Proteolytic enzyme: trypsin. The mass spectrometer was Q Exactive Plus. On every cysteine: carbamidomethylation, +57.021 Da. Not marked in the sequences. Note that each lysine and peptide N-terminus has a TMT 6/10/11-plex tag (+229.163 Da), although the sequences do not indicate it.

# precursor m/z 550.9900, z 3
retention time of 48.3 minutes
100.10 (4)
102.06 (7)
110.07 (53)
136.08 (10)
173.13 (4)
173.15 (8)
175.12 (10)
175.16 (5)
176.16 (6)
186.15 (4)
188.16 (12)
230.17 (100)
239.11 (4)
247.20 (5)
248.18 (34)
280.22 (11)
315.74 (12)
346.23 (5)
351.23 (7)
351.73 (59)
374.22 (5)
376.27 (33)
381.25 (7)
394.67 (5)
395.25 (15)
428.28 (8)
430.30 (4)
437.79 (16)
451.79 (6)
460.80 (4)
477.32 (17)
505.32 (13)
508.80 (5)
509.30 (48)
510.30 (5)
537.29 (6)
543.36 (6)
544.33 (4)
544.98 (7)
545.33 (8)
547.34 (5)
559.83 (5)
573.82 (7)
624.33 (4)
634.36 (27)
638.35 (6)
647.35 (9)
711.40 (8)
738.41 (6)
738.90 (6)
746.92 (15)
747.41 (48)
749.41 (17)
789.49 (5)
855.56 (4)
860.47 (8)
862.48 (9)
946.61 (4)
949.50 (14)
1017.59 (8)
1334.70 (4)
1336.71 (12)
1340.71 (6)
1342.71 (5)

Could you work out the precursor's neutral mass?
1649.948 Da, calculated as (m/z − 1.00728) × 3.

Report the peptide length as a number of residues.
8 residues.

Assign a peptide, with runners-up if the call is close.
KDSLDEEK
Probability correct: 99%

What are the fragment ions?
102.06 Imm-E, 230.17 intact tag, 351.73 b2++, 376.27 y1, 395.25 b3++, 451.79 b4++, 505.32 y2, 509.30 b5++, 544.98 precursor-H2O+++, 573.82 b6++, 634.36 y3, 638.35 b7++, 789.49 b3, 862.48 y5, 949.50 y6, 1017.59 b5

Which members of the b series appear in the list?
b2, b3, b4, b5, b6 and b7.

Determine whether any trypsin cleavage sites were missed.
The enzyme failed to cut after K1, giving a count of 1.

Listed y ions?
y1, y2, y3, y5 and y6.

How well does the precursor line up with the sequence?
Calc. m/z 550.9888, error +2.3 ppm.